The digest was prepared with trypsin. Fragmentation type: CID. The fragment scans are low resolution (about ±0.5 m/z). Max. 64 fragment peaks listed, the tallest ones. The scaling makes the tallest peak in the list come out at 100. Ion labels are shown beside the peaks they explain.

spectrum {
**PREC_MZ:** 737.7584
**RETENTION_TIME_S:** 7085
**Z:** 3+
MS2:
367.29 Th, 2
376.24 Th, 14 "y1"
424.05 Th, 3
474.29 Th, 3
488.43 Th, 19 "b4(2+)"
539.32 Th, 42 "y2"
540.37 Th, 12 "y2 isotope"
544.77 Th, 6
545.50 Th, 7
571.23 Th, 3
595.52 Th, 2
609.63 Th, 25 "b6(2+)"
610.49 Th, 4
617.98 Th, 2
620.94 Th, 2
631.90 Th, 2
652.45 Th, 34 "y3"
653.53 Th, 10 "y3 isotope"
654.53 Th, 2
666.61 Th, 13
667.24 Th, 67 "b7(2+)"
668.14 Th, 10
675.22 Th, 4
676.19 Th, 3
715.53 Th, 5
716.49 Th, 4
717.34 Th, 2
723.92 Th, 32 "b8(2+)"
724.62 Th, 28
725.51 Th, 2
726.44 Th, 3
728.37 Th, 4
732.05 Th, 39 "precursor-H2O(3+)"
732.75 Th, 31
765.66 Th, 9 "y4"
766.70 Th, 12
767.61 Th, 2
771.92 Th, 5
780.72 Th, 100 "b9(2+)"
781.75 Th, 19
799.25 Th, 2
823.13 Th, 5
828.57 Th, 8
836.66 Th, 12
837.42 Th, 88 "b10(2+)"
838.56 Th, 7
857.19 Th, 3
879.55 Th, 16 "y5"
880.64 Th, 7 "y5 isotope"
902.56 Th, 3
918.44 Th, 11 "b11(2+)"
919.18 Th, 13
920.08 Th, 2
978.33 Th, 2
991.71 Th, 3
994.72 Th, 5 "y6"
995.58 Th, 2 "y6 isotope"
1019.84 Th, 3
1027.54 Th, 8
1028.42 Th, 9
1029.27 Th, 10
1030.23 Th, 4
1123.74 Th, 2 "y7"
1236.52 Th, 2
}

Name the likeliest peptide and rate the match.
[+229.1629]-K[+229.1629]MQELEDNLLYK[+229.1629], probability 0.99